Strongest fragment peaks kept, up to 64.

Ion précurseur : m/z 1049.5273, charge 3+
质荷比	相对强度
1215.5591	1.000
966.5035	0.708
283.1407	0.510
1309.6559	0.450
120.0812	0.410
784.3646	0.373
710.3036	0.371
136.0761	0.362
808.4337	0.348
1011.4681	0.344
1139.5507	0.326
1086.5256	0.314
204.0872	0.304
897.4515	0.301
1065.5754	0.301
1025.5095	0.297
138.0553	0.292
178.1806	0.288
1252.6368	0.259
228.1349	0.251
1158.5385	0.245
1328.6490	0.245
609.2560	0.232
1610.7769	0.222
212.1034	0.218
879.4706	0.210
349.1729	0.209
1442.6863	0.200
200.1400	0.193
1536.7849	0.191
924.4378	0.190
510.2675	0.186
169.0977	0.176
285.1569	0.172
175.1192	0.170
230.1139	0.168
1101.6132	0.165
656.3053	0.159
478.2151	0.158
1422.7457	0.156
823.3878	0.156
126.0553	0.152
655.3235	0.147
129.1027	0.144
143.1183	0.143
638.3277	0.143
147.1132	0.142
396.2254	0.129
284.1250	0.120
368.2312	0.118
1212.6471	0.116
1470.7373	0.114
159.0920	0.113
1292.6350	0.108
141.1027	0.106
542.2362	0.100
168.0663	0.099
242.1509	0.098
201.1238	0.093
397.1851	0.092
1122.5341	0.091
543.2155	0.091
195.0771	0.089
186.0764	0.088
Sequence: FQ(deam)EHLQLQNLGINPANIGFSTLTMESDK
Probability: 0.60
Runners-up: FQEHLQ(deam)LQNLGINPANIGFSTLTMESDK, 0.30
Neutral mass: 3145.560 Da
Annotation (best match): [(1215.5591, "y11"), (966.5035, "b17 2+"), (283.1407, "int(NPA)"), (1309.6559, "b11"), (120.0812, "imm. F"), (784.3646, "b6"), (710.3036, "y6"), (1011.4681, "y9"), (1139.5507, "b9"), (897.4515, "b7"), (1025.5095, "b8"), (1252.6368, "b10"), (228.1349, "int(NL)"), (1158.5385, "y10"), (1328.6490, "y12"), (609.2560, "y5"), (1610.7769, "y15"), (212.1034, "int(NP)"), (349.1729, "y3"), (1442.6863, "y13"), (200.1400, "int(NL-CO)"), (1536.7849, "b13"), (924.4378, "y8"), (169.0977, "int(PA)"), (285.1569, "int(NLG)"), (656.3053, "b5"), (478.2151, "y4"), (1422.7457, "b12"), (823.3878, "y7"), (129.1027, "y1-H2O"), (147.1132, "y1"), (396.2254, "int(INPA)"), (1292.6350, "b11-NH3"), (141.1027, "int(PA-CO)"), (242.1509, "int(LQ)"), (397.1851, "int(NPAN)"), (1122.5341, "b9-NH3"), (543.2155, "b4")]

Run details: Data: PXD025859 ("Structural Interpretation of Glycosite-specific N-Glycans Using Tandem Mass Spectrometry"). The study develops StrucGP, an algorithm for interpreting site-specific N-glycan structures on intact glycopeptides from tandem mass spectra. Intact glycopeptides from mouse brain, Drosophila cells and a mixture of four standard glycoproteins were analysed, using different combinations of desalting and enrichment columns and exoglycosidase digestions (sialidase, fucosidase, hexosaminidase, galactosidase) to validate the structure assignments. Experimental condition: organism: Mus musculus; material: brain; treatment: untreated; extract: MAX glycopeptide enrichment. The digesting enzyme was trypsin. Data were collected with HCD fragmentation on Orbitrap Fusion Lumos.